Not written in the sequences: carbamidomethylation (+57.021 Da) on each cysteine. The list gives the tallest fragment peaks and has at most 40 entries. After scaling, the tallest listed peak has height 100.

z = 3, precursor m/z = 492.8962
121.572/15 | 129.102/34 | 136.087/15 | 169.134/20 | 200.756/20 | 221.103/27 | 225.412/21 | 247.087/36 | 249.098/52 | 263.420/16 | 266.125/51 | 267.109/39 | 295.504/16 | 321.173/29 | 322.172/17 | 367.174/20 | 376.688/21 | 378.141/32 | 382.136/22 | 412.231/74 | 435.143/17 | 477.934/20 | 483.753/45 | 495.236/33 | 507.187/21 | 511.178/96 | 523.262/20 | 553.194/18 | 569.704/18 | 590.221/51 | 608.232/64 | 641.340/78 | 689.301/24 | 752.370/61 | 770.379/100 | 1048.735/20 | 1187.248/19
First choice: EHEDPVETQHQK
How sure: near certain, 99%
Alternative assignments: none
Mods: none
Mass error: +1.8 ppm
Explained intensity: 72%
Bond coverage: 6 of 11
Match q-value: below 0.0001
From protein: DNA-directed RNA polymerase subunit beta (LOC113493260, A0A7E5VF91)
Protein positions: 135-146
Annotated peaks: 129.102 [y1-H2O] | 247.087 [b4-H2O^2] | 249.098 [b2-H2O] | 266.125 [internal QH] | 267.109 [b2] | 321.173 [y5^2] | 367.174 [internal TQH] | 376.688 [y6-H2O^2] | 378.141 [b3-H2O] | 382.136 [internal HED] | 412.231 [y3] | 483.753 [y8^2] | 511.178 [b4] | 523.262 [y4-NH3] | 590.221 [b5-H2O] | 608.232 [b5] | 641.340 [y5] | 752.370 [y6-H2O] | 770.379 [y6]

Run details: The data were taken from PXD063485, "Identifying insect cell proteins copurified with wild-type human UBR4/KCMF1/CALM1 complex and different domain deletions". Sample source (organism): Trichoplusia ni. Experimental condition: strain: High Five cells; material: purified recombinant human UBR4/KCMF1/CALM1 complex with copurified insect proteins; extract: HisTrap affinity and size-exclusion purification. The protein sample was treated with trypsin for digestion. The fragmentation method was HCD, and the measurements were made on Orbitrap Exploris 480.